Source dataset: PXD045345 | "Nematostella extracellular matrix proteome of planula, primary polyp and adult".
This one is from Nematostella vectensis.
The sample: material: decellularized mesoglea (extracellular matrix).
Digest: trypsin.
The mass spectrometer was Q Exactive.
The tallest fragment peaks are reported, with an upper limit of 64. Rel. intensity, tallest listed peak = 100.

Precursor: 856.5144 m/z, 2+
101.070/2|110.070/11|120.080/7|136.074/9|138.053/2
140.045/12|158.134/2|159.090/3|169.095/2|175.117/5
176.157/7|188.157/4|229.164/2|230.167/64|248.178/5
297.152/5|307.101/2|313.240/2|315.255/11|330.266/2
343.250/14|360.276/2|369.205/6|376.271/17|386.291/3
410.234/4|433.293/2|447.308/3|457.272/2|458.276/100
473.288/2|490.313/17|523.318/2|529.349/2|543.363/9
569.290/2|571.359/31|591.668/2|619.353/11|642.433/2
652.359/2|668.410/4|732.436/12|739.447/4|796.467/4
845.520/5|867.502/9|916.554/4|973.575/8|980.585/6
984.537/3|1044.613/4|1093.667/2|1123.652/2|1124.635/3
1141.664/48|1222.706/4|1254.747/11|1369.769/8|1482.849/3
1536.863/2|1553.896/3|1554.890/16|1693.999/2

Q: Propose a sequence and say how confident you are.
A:
1. [TMT6plex]-IDIPAGAILENK[TMT6plex] (0.99)

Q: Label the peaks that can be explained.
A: 376.271 -> y(1), 490.313 -> y(2), 619.353 -> y(3), 732.436 -> y(4), 845.520 -> y(5), 916.554 -> y(6), 973.575 -> y(7), 1044.613 -> y(8), 1141.664 -> y(9), 1254.747 -> y(10), 1369.769 -> y(11), 343.250 -> b(1), 458.276 -> b(2), 571.359 -> b(3), 668.410 -> b(4), 739.447 -> b(5), 796.467 -> b(6), 867.502 -> b(7), 980.585 -> b(8), 1093.667 -> b(9), 1222.706 -> b(10), 473.288 -> y(2)-NH3, 1123.652 -> y(9)-H2O, 1124.635 -> y(9)-NH3, 315.255 -> a(1), 543.363 -> a(3), 169.095 -> int PA, 297.152 -> int PAGA, 410.234 -> int PAGAI, 523.318 -> int PAGAIL, 230.167 -> whole tag